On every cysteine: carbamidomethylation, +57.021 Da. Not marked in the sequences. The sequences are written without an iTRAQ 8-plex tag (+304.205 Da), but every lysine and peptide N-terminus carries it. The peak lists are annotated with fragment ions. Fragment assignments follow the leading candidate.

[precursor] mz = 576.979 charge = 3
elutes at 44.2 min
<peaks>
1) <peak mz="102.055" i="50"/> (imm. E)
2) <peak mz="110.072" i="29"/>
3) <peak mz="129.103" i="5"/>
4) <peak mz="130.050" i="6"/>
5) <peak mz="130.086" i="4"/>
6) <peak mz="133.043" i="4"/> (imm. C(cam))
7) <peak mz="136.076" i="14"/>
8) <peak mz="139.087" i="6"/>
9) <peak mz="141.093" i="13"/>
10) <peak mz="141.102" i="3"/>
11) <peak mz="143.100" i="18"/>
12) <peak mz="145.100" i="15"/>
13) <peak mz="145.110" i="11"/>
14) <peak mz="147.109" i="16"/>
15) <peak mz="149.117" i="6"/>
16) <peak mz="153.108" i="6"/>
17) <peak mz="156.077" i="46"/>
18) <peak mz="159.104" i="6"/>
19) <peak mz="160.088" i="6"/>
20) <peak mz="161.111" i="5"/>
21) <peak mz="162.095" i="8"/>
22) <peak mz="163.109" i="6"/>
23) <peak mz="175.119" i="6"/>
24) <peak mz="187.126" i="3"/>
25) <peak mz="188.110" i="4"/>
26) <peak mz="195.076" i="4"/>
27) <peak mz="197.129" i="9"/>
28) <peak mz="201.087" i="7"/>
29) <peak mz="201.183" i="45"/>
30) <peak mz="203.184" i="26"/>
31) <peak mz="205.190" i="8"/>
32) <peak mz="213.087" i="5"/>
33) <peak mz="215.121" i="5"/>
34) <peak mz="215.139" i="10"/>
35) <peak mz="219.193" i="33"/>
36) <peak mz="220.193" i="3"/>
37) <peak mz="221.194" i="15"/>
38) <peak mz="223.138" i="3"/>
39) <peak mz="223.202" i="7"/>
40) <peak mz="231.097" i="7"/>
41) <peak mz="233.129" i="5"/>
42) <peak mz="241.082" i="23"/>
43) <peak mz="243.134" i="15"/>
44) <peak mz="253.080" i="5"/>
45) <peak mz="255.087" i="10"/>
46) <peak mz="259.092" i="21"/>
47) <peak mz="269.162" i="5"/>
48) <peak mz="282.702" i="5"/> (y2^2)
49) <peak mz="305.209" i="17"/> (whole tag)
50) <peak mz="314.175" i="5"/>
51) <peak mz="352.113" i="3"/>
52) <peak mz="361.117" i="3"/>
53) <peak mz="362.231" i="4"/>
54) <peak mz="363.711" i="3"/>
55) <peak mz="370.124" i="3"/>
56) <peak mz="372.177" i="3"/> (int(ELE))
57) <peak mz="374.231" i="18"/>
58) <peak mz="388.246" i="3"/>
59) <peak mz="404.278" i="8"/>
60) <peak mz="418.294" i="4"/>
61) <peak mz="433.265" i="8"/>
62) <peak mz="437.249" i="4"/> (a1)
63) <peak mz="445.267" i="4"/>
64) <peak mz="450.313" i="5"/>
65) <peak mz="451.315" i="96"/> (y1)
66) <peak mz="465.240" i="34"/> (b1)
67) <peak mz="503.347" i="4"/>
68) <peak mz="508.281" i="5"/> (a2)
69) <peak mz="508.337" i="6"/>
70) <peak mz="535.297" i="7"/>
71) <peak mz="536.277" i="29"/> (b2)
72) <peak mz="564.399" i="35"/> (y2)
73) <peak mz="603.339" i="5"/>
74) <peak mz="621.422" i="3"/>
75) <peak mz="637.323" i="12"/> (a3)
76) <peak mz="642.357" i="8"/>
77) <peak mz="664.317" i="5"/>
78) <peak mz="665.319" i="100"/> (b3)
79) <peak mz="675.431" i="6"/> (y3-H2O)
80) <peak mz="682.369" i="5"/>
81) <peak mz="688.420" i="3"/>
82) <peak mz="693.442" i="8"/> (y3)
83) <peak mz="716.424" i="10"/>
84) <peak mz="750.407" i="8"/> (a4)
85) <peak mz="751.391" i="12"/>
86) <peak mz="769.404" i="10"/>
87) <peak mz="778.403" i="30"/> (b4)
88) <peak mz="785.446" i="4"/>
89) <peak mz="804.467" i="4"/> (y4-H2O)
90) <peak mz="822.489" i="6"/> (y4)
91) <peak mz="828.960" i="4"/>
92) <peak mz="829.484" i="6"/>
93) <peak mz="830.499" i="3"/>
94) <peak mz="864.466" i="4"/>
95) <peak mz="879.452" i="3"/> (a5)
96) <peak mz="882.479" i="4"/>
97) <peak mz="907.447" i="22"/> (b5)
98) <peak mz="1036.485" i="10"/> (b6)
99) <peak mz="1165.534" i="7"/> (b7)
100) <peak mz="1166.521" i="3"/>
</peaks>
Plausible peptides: {"CAELEEELK": "99%"}
Modifications: only the fixed ones
Calculated mass: 1727.9225 Da
Matched intensity: 42%
Backbone bonds with an ion: 8 of 8
Species: Homo sapiens
Precursor neutral mass: 1727.915 Da
Stretches of unproven order: none

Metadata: Species: Homo sapiens. The study looks for proteins that differ in uterosacral ligament connective tissue between women with pelvic organ prolapse and control women. Tissue from four prolapse patients and four controls was labelled with iTRAQ, and the labelled samples were pooled and analysed together; candidates were checked by western blot. The sample: material: uterosacral ligament connective tissue. Proteins were cut into peptides with trypsin. Spectrometer: Q Exactive.